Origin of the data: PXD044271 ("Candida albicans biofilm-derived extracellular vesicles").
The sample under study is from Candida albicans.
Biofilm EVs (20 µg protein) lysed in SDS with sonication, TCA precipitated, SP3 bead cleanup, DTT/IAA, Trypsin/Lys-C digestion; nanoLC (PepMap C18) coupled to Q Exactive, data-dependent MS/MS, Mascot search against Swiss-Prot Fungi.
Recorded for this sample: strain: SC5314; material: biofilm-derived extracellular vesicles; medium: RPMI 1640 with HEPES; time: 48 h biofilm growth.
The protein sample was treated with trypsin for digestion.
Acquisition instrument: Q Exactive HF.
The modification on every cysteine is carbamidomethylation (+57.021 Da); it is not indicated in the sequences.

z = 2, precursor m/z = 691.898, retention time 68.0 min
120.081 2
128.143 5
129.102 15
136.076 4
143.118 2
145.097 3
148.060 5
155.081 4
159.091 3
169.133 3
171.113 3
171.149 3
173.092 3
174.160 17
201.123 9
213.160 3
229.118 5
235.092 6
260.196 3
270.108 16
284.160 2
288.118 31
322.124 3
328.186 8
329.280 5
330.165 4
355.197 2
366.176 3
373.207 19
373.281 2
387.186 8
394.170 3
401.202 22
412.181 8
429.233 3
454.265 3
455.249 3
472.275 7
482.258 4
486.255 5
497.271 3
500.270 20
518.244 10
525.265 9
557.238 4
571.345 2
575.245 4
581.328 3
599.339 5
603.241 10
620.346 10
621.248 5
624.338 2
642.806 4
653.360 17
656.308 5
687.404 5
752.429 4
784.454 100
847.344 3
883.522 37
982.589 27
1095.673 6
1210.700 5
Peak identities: y2 at 260.196, y3 at 373.281, y7 at 687.404, y8 at 784.454, y9 at 883.522, y10 at 982.589, y11 at 1095.673, y12 at 1210.700, b2 at 173.092, b3 at 288.118, b4 at 401.202, b5 at 500.270, b6 at 599.339, b2-H2O at 155.081, b3-H2O at 270.108, b5-H2O at 482.258, b6-H2O at 581.328, a2 at 145.097, a4 at 373.207, a5 at 472.275, a6 at 571.345, DI-CO internal at 201.123, IV internal at 213.160, DI internal at 229.118, DIV internal at 328.186, TDI internal at 330.165, PGAGE internal at 412.181, TDIV internal at 429.233, PGAGEL internal at 525.265
Best match: ATDIVVPGAGELKL
Reliability: 99%
Theoretical neutral mass: 1381.7817 Da | Cleavages seen: 8 of 13 | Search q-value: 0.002 | From protein: Isocitrate dehydrogenase [NADP] (IDP2, A0A1D8PS79) | Position in protein: 144-157 | Order not shown by the fragments: A1-T2, G8-E11, K13-L14